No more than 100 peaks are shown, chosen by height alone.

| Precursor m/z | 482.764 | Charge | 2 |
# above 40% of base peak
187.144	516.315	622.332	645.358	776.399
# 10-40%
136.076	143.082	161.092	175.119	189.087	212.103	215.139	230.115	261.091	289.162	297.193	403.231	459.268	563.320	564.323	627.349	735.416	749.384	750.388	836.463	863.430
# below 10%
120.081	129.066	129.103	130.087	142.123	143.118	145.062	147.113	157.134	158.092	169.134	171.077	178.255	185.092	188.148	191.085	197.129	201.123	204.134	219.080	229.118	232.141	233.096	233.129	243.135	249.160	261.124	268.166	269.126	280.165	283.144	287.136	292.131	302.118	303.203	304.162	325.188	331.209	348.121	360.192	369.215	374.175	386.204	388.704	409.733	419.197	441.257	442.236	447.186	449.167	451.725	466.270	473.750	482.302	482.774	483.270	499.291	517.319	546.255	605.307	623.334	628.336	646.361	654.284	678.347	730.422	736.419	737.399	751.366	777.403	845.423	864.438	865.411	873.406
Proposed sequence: GATLYQVGR [high, 99%]
Mods: none | Theoretical neutral mass: 963.5138 Da | Precursor neutral mass: 963.513 Da | Order taken from the database: G1-A2
Explained peaks:
622.33  y5
175.12  y1
459.27  y4
735.42  y6
136.08  Imm-Y
230.12  b3
212.10  b3-H2O
836.46  y7
331.21  y3
232.14  y2
325.19  b4-H2O
623.33  y5 13C
158.09  y1-NH3
409.73  y7-H2O²⁺
605.31  y5-NH3
441.26  y4-H2O
736.42  y6 13C
129.07  b2
Probable co-eluting peptide: TIADPYVGK (2+, m/z 482.26): y1 147.11, y2 204.13, b2 215.14, y3 303.20, y4 466.27, y5 563.32, y6 678.35, y7 749.38

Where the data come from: The biological material was derived from Moorella thermoacetica ATCC 39073. Sample details: strain: ATCC 39073. Enzyme: trypsin. Mass spectrometer Orbitrap Fusion Lumos, fragmentation HCD.